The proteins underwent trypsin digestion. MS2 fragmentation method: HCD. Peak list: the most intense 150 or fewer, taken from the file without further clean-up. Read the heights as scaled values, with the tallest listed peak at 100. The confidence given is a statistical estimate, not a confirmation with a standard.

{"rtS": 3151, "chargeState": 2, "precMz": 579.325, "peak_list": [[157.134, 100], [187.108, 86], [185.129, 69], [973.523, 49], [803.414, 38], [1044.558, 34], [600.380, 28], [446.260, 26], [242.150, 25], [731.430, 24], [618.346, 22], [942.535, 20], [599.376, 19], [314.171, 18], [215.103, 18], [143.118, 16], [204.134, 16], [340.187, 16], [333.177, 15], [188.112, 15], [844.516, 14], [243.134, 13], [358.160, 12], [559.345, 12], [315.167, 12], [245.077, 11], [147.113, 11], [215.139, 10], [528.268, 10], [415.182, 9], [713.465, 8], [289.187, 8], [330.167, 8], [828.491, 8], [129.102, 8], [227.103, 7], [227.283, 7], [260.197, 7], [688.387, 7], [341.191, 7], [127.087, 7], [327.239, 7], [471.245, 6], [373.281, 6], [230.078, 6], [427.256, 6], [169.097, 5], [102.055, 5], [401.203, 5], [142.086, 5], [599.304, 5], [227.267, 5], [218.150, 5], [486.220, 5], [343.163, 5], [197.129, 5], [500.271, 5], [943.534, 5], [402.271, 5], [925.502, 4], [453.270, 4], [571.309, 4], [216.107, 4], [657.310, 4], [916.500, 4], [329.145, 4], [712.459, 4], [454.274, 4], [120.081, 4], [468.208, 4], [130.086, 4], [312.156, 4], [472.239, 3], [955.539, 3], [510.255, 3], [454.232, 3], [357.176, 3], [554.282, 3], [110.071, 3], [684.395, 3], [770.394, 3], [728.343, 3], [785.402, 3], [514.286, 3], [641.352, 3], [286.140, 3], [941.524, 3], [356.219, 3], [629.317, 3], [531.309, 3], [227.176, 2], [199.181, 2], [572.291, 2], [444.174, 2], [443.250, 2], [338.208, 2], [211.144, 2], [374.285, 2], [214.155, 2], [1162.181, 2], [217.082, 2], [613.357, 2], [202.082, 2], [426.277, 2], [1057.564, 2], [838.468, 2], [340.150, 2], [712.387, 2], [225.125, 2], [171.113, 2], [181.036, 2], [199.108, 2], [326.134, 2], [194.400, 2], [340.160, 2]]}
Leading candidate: IAGIDEILEGK
Assignment confidence: secure, 99%
Formula: C51H88N12O18 | Share of listed intensity explained: 60% | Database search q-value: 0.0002 | Residues whose order the peaks leave open: none
Ions assigned: 147.11 -> y1+, 204.13 -> y2+, 333.18 -> y3+, 446.26 -> y4+, 559.35 -> y5+, 688.39 -> y6+, 803.41 -> y7+, 916.50 -> y8+, 973.52 -> y9+, 1044.56 -> y10+, 185.13 -> b2+, 242.15 -> b3+, 599.30 -> b6+, 712.39 -> b7+, 129.10 -> y1-H2O+, 130.09 -> y1-NH3+, 187.11 -> y2-NH3+, 315.17 -> y3-H2O+, 785.40 -> y7-H2O+, 157.13 -> a2+, 214.16 -> a3+, 571.31 -> a6+, 684.40 -> a7+, 143.12 -> internal GI-CO, 171.11 -> internal GI, 199.18 -> internal IL-CO, 215.14 -> internal EI-CO, 217.08 -> internal DE-CO, 225.13 -> internal EI-H2O, 227.18 -> internal IL, 243.13 -> internal EI, 245.08 -> internal DE, 286.14 -> internal GID, 338.21 -> internal EIL-H2O, 340.15 -> internal IDE-H2O, 356.22 -> internal EIL, 357.18 -> internal AGID, 358.16 -> internal IDE, 415.18 -> internal GIDE, 471.25 -> internal IDEI, 102.06 -> E immonium, 188.11 -> y2-NH3+ isotope